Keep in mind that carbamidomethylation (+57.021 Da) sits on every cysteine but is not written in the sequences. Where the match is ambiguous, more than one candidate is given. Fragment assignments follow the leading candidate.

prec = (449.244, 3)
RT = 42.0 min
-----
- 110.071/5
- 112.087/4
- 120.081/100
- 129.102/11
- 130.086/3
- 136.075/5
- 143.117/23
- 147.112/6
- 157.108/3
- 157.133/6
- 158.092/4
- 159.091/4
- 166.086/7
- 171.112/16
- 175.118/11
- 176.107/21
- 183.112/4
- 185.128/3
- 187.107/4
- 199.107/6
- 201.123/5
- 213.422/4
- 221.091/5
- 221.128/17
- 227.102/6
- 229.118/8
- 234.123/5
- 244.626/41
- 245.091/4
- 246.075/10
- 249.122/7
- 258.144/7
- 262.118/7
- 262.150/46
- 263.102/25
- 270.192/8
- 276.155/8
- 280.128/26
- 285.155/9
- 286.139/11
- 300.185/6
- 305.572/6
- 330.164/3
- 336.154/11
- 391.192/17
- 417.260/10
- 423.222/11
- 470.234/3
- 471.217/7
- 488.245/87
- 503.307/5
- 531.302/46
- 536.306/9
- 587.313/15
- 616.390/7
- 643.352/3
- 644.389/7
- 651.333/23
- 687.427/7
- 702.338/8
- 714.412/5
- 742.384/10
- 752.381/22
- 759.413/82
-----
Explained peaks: [(112.087, "Imm-R-NH3"), (120.081, "Imm-F"), (157.108, "y1-H2O"), (158.092, "y1-NH3"), (175.118, "y1"), (199.107, "internal-PE-CO"), (201.123, "internal-LD-CO"), (227.102, "internal-PE"), (229.118, "internal-LD"), (234.123, "internal-FN-CO"), (244.626, "y4^2"), (262.118, "internal-FN"), (262.150, "y2"), (270.192, "b2"), (285.155, "y5-H2O^2"), (391.192, "y3"), (417.260, "b3"), (470.234, "y4-H2O"), (471.217, "y4-NH3"), (488.245, "y4"), (503.307, "a4"), (531.302, "b4"), (587.313, "y5"), (616.390, "a5"), (644.389, "b5"), (702.338, "y6"), (742.384, "b6-NH3"), (759.413, "b6")]
Putative IDs:
#1 RLFNLDVPESR	0.99
Mods: none; Backbone bonds with an ion: 9 of 10; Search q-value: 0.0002; Precursor neutral mass: 1344.710 Da; Order not fixed by the main ion series: R1-L2

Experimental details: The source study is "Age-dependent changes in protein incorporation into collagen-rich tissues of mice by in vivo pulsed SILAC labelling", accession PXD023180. Origin (species): Mus musculus. The sample: treatment: pulsed SILAC heavy lysine diet. Protease for the digest: trypsin. Frag. method: HCD.